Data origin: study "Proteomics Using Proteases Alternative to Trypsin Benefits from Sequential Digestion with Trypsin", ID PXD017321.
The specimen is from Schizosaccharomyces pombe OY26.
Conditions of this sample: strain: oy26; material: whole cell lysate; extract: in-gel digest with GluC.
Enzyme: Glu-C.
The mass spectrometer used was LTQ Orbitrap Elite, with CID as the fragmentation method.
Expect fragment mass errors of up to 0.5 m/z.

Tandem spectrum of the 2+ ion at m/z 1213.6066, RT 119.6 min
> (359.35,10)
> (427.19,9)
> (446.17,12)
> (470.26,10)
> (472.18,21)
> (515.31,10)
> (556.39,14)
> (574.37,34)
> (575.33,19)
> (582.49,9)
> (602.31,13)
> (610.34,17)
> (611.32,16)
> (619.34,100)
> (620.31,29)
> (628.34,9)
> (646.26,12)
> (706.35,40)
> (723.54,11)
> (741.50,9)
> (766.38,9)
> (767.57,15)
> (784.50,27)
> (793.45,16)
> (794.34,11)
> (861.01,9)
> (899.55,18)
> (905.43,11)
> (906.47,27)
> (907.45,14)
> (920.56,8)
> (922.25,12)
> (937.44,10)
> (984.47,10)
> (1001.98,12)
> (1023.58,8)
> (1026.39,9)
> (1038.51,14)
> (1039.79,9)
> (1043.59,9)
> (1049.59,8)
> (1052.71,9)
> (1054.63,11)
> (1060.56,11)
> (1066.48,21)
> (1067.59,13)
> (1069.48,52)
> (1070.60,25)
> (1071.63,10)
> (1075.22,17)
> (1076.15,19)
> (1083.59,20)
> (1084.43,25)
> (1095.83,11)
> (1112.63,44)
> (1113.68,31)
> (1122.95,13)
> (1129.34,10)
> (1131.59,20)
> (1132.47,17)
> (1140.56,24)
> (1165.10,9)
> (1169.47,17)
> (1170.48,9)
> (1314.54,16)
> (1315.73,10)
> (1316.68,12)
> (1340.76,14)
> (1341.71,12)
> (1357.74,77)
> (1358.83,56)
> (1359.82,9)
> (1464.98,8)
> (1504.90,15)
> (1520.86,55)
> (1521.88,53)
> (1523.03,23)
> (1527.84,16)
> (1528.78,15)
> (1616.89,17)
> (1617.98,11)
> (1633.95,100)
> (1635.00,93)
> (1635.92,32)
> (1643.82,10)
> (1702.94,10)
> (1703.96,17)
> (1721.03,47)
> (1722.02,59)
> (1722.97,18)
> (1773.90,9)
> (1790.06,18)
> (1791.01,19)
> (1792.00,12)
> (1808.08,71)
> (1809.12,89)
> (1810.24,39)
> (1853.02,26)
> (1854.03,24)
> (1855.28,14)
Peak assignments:
* 619.34 = y5
* 706.35 = y6
* 793.45 = y7
* 906.47 = y8
* 1069.48 = y9
* 1314.54 = y11
* 1527.84 = y13
* 1853.02 = y16
* 446.17 = b4
* 574.37 = b5
* 784.50 = b7
* 899.55 = b8
* 1112.63 = b10
* 1357.74 = b12
* 1520.86 = b13
* 1633.95 = b14
* 1721.03 = b15
* 1808.08 = b16
* 602.31 = y5-NH3
* 556.39 = b5-H2O
* 767.57 = b7-NH3
* 1340.76 = b12-NH3
* 1616.89 = b14-NH3
* 1702.94 = b15-H2O
* 1703.96 = b15-NH3
* 620.31 = y5 isotope
* 907.45 = y8 isotope
* 1070.60 = y9 isotope
* 1113.68 = b10 isotope
* 1315.73 = y11 isotope
* 1341.71 = b12-NH3 isotope
* 1358.83 = b12 isotope
* 1521.88 = b13 isotope
* 1528.78 = y13 isotope
* 1617.98 = b14-NH3 isotope
* 1635.00 = b14 isotope
* 1722.02 = b15 isotope
* 1809.12 = b16 isotope
* 1854.03 = y16 isotope
Proposed peptide: GLFKQPIDNVNMYLSSPNFLE (99%)
PTMs: none | Elemental formula: C111H168N26O33S | Bond coverage: 10 of 20 | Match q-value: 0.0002 | Source protein: Ubiquitin-activating enzyme E1 1 (ptr3, O94609) | Protein's organism: Schizosaccharomyces pombe